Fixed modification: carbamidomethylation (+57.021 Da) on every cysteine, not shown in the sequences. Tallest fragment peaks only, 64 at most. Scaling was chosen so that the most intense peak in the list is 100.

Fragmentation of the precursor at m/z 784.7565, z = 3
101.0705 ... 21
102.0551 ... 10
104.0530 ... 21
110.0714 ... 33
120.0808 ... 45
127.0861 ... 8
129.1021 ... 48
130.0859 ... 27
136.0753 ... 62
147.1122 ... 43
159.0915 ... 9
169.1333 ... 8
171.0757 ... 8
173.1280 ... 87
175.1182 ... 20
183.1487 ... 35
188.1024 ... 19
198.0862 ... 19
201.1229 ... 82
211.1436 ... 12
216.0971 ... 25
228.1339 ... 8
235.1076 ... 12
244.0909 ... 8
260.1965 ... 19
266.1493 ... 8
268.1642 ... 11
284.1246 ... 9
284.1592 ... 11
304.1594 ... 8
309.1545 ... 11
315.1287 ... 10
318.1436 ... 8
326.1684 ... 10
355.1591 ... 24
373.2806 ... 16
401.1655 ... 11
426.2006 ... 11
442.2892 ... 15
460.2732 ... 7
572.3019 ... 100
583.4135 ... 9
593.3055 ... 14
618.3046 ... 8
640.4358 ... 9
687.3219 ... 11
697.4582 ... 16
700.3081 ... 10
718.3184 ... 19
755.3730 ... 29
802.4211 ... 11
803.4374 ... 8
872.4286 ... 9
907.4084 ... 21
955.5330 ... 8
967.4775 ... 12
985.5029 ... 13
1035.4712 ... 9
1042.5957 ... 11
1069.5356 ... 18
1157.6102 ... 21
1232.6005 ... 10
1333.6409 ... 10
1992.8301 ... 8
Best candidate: ISTFLQHSAPIDSGNSGGPLLIK
ID confidence: probable, 90%
Mods: none
Elemental formula: C105H170N28O33
Calculated monoisotopic mass: 2351.2485 Da
Share of listed intensity explained: 42%
Cleavages seen: 10 of 22
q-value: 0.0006
Protein match: Uncharacterized protein (HMPREF9195_01399, A0AA87NSL4)
Precursor neutral mass: 2351.248 Da
Stretches of unproven order: I1-S2, T3-A9, P10-I11, S13-S16, P19-L20
Fragment ions:
* 101.07 = imm Q
* 110.07 = imm H
* 120.08 = imm F
* 129.10 = y(1)-H2O
* 130.09 = y(1)-NH3
* 147.11 = y(1)
* 173.13 = a(2)
* 201.12 = b(2)
* 260.20 = y(2)
* 268.16 = internal GPL
* 284.16 = b(3)-H2O
* 326.17 = internal PID
* 373.28 = y(3)
* 583.41 = y(5)
* 640.44 = y(6)
* 697.46 = y(7)
* 985.50 = b(9)
* 1042.60 = y(11)
* 1157.61 = y(12)
Probable second peptide in the scan: NTVNLSGGFMTYNTVHNELSR, charge 3, m/z 785.38; its peaks: y(1) 175.12, b(2) 216.10, y(6) 755.37, y(9) 1069.54, y(10) 1232.60, y(11) 1333.64

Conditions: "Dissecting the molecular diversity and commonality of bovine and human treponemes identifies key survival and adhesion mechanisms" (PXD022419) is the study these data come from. Digested with trypsin. Analysis was carried out on Q Exactive.